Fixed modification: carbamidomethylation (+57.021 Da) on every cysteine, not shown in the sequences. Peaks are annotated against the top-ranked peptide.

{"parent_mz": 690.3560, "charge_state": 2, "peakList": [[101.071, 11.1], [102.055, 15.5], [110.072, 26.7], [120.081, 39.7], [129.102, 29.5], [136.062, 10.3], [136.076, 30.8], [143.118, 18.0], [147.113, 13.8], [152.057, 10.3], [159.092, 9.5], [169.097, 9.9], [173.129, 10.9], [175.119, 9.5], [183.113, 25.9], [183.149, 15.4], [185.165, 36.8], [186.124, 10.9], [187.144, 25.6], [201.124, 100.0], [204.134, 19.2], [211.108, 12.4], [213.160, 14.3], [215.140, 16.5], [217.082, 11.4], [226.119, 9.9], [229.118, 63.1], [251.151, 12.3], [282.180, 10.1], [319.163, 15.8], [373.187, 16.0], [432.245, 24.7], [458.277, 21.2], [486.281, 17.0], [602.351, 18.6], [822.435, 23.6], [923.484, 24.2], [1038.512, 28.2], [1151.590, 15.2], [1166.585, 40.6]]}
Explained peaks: 147.113 [y1], 204.134 [y2], 319.163 [y3], 432.245 [y4], 602.351 [y6], 822.435 [y8], 923.484 [y9], 1038.512 [y10], 1151.590 [y11], 229.118 [b2], 129.102 [y1-H2O], 186.124 [y2-H2O], 211.108 [b2-H2O], 102.055 [a1], 201.124 [a2], 185.165 [int(VI-CO)], 213.160 [int(VI)], 217.082 [int(DT)], 136.076 [Imm-Y]
Top candidate: EVIDTGYGILDGK
Match confidence: 0.99
Modifications: none
Precursor error: -0.4 ppm
Intensity explained: 58%
Backbone bonds with an ion: 9 of 12
Protein: Protein canopy homolog 3 (Cnpy3, Q9DAU1)
Organism: Mus musculus
Neutral mass: 1378.697 Da

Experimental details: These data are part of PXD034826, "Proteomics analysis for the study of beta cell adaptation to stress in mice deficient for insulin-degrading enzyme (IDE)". Taxonomy: Mus musculus. The study asks how deficiency of insulin-degrading enzyme (IDE) affects protein homeostasis and the unfolded protein response in pancreatic beta cells. Islets from three IDE knockout and three wild-type non-obese diabetic (NOD) mice were compared by label-free proteomics, each sample injected three times. Conditions of this sample: strain: NOD; material: pancreatic islets. The protease used was trypsin. The mass spectrometer was timsTOF. Where isotope peaks gave a fragment's charge, it was converted to its singly charged m/z.